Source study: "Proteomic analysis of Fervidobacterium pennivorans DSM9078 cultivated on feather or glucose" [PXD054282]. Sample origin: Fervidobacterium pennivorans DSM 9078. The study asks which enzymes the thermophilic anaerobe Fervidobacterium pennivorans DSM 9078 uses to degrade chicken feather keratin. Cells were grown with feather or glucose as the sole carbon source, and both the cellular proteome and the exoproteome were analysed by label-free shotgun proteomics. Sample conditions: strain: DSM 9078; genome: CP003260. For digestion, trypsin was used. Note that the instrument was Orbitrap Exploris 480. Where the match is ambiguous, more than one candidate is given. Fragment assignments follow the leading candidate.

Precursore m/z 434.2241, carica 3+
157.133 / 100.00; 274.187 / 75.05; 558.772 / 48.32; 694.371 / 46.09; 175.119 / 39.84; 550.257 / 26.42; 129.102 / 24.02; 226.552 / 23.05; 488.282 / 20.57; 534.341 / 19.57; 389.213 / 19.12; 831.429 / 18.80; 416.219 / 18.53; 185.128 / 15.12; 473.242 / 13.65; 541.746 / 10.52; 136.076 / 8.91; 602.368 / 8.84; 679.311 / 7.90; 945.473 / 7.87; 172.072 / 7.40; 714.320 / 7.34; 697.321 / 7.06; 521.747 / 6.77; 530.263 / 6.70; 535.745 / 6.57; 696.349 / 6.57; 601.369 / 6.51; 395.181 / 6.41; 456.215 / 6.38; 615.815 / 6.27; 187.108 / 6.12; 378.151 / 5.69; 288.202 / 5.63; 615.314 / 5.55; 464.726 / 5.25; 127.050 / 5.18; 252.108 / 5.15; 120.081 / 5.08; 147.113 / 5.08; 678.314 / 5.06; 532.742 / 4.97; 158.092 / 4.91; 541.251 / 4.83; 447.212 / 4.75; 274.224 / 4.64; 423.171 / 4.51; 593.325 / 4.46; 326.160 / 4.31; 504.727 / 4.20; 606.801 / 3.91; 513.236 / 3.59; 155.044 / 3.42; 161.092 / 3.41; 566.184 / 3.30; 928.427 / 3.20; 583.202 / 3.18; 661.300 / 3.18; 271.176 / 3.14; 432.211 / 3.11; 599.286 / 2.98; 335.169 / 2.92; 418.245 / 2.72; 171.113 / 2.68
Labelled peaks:
m/z 175.119: y1
m/z 288.202: y2
m/z 534.341: y4
m/z 694.371: y5
m/z 831.429: y6
m/z 416.219: y6++
m/z 945.473: y7
m/z 473.242: y7++
m/z 530.263: y8++
m/z 558.772: y9++
m/z 615.314: y10++
m/z 185.128: b2
m/z 158.092: y1-NH3
m/z 271.176: y2-NH3
m/z 418.245: y3-NH3
m/z 464.726: y7-NH3++
m/z 521.747: y8-NH3++
m/z 550.257: y9-NH3++
m/z 606.801: y10-NH3++
m/z 157.133: a2
m/z 171.113: int LG
m/z 172.072: int GN
m/z 252.108: int NH
m/z 423.171: int GNNH
m/z 120.081: imm(F)
m/z 615.815: y10++ 13C
Best hit: ALGNNHC(cam)VFLR
Chance of being right: 99%
PTMs: carbamidomethylation on C7
Molecular formula: C56H89N19O15S
Mass error: -0.1 ppm
Matched intensity: 56%
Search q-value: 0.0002
From protein: Ribulose-5-phosphate 4-epimerase-like epimerase or aldolase (Ferpe_0843, H9UBR6)
Position in protein: 156-166
Precursor neutral mass: 1299.650 Da
Probably co-isolated: TSKDYTIVDVR, 3+, precursor 432.90. Ions: y2 274.187, y3 389.213, b4 432.211, y4 488.282, y5 601.369